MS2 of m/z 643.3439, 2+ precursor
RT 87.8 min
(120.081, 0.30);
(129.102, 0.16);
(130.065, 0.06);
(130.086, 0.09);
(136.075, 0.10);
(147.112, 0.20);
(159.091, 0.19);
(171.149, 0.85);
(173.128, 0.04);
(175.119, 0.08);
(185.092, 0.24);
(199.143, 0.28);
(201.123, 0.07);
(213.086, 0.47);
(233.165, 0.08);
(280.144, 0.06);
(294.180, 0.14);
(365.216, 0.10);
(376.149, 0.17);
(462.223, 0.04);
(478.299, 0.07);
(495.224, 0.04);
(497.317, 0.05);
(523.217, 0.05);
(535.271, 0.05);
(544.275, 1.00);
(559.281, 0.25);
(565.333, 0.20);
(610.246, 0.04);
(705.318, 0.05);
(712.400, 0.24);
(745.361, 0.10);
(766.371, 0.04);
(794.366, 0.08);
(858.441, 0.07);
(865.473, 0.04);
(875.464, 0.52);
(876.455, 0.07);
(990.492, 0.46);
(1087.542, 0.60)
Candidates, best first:
1. VVPDYFSLAFK [99%]
Modified residues: none; Formula: C64H92N12O16; Error: -1.7 ppm; Cleavages seen: 9 of 10; Measured neutral mass: 1284.673 Da
Annotation: [(147.112, "y1 +K"), (294.180, "y2 +F"), (365.216, "y3 +A"), (478.299, "y4 +L"), (565.333, "y5 +S"), (712.400, "y6 +F"), (875.464, "y7 +Y"), (990.492, "y8 +D"), (1087.542, "y9 +P"), (544.275, "y9²⁺"), (199.143, "b2 +VV"), (129.102, "y1-H2O"), (130.086, "y1-NH3"), (858.441, "y7-NH3"), (535.271, "y9-H2O²⁺"), (171.149, "a2"), (173.128, "int(SL-CO)"), (185.092, "int(PD-CO)"), (201.123, "int(SL)"), (213.086, "int(PD)"), (376.149, "int(PDY)"), (523.217, "int(PDYF)"), (610.246, "int(PDYFS)"), (120.081, "Imm-F"), (136.075, "Imm-Y")]

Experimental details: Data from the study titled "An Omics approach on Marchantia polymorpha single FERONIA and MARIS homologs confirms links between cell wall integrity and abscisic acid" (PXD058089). The material is from Marchantia polymorpha. Recorded for this sample: run type: fraction series; material: thallus with rhizoids; pooled conditions: Tak-1, Tak-2, Mpfer-1, Mpmri-1; extract: strong cation exchange fractionation; fraction: SCX fraction 8. The digest was prepared with trypsin. Instrument: Q Exactive Plus (fragmentation by HCD).